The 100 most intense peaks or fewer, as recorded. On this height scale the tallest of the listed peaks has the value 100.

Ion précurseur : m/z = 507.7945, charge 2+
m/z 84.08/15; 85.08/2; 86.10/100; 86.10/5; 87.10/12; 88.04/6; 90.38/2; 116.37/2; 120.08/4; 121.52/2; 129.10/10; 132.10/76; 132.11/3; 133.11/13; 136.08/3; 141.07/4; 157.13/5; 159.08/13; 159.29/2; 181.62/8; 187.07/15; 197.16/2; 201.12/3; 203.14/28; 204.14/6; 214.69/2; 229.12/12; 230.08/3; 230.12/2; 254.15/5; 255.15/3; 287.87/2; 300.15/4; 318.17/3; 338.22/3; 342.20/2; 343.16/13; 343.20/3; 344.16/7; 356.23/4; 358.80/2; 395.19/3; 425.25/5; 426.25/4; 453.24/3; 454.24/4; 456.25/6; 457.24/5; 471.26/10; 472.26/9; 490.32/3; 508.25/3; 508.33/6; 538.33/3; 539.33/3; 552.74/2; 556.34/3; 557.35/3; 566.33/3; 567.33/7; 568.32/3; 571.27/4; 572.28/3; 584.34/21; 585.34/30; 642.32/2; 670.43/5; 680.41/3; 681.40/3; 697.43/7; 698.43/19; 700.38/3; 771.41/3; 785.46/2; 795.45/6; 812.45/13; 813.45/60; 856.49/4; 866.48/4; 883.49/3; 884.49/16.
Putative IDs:
#1 KLNDLLDAL	almost certain, 99%
Chemical formula: C45H79N11O15
Theoretical neutral mass: 1013.5757 Da
Intensity explained: 57%
Precursor neutral mass: 1013.574 Da
Cleavage: one end was not made by the enzyme
Stretches of unproven order: K1-N3
What each peak is: 86.10 is L/I immonium, 132.10 is y1, 203.14 is y2, 584.34 is b5, 84.08 is K-NH3 immonium, 187.07 is internal-DA, 812.45 is b7, 343.16 is internal-LND, 159.08 is internal-DA-CO, 133.11 is y1 isotope, 87.10 is L/I immonium isotope, 229.12 is internal-DL, 471.26 is b4, 697.43 is b6, 88.04 is D immonium, 204.14 is y2 isotope, 456.25 is internal-LNDL, 356.23 is b3, 300.15 is y3-H2O, 566.33 is b5-H2O, 201.12 is internal-DL-CO, 338.22 is b3-H2O, 883.49 is b8, 230.08 is internal-ND, 453.24 is b4-H2O, 318.17 is y3, 230.12 is internal-DL isotope, 342.20 is internal-DLL, 85.08 is K-NH3 immonium isotope

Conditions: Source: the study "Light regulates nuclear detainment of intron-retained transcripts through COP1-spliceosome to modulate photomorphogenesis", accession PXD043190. The material is from Arabidopsis thaliana. The sample: genotype: DCS1 overexpression (YFP tag); treatment: immunoprecipitation bait DCS1 (YFP tag). Digestion: trypsin. Note that the data were acquired on Orbitrap Fusion with HCD fragmentation.